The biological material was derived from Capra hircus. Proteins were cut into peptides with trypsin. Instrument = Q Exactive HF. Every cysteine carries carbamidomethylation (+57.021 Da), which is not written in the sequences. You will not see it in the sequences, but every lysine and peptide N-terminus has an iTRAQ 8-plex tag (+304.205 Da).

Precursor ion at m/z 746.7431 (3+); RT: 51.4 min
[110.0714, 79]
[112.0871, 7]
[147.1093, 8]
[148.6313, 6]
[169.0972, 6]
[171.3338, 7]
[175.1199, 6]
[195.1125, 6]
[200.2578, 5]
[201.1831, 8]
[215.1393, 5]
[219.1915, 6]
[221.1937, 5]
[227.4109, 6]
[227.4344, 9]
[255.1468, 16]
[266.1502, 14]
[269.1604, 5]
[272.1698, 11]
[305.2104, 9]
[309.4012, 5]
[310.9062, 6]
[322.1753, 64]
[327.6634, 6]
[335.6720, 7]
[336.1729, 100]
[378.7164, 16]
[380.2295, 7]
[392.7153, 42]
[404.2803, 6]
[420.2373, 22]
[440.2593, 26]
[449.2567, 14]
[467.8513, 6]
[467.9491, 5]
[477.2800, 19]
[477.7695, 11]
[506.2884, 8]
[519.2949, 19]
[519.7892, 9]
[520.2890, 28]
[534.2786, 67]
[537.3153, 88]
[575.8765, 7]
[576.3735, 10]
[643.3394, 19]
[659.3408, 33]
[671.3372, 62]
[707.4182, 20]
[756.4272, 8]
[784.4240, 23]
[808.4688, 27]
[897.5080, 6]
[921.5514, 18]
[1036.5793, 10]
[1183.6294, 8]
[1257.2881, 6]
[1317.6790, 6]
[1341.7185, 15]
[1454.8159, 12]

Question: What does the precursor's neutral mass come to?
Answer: 2237.207 Da; that is (m/z − 1.00728) times 3.

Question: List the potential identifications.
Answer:
  DNHLLGTFDLTGIPPAPR (confidence 0.99)

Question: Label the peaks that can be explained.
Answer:
b3++	336.1729
y5	537.3153
H immonium	110.0714
b2	534.2786
b3	671.3372
b4++	392.7153
b9++	659.3408
y5-NH3	520.2890
y8	808.4688
y4	440.2593
b4	784.4240
b1	420.2373
y7	707.4182
b7-H2O++	519.2949
a3	643.3394
y9	921.5514
y2-NH3	255.1468
y13	1341.7185
b5++	449.2567
internal PPA	266.1502
y14	1454.8159
b6++	477.7695
y2	272.1698
y10	1036.5793
b7-NH3++	519.7892
tag ion	305.2104
a4	756.4272
a2	506.2884
y11	1183.6294
R-NH3 immonium	112.0871
internal PA	169.0972
b9	1317.6790
b5	897.5080
internal PP	195.1125
y1	175.1199
b3-NH3++	327.6634
y5++	269.1604
internal LT	215.1393

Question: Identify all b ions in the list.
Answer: b1, b2, b3, b4, b5, b6 and b9.

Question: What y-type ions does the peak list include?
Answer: y1, y2, y4, y5, y7, y8, y9, y10, y11, y13 and y14.

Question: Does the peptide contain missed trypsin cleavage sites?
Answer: Missed cleavages: none.

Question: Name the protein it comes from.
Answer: Endoplasmic reticulum chaperone BIP (HSPA5, A0A8C2RB60), residues 556 to 573.